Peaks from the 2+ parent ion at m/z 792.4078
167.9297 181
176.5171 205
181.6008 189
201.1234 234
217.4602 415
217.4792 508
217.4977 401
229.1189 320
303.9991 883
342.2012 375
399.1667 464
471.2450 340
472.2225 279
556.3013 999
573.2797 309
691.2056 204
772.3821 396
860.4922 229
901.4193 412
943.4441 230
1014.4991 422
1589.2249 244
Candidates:
1. EVIEVLETDPHFR, 0.99
Modified residues: none
Formula: C71H110N18O23
Intensity explained: 42%
Cleavages seen: 7 of 12
From protein: Nucleobindin-1 (nucb1, A0A8M2BBG2)
Neutral mass: 1582.801 Da
Residues whose order the peaks leave open: E1-V2, T8-D9, P10-R13
Annotated peaks: 556.3013 (y4+), 1014.4991 (y8+), 901.4193 (y7+), 772.3821 (y6+), 342.2012 (b3+), 471.2450 (b4+), 229.1189 (b2+), 201.1234 (a2+)

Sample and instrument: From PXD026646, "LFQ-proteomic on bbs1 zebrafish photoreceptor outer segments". The sample under study is from Danio rerio. Sample details: material: photoreceptor outer segments (retina); genotype: wild type sibling; time: adult, 5 months; extract: sucrose gradient enriched outer segments. Proteins were digested with trypsin. Fragment spectra were generated by HCD and measured on Q Exactive HF.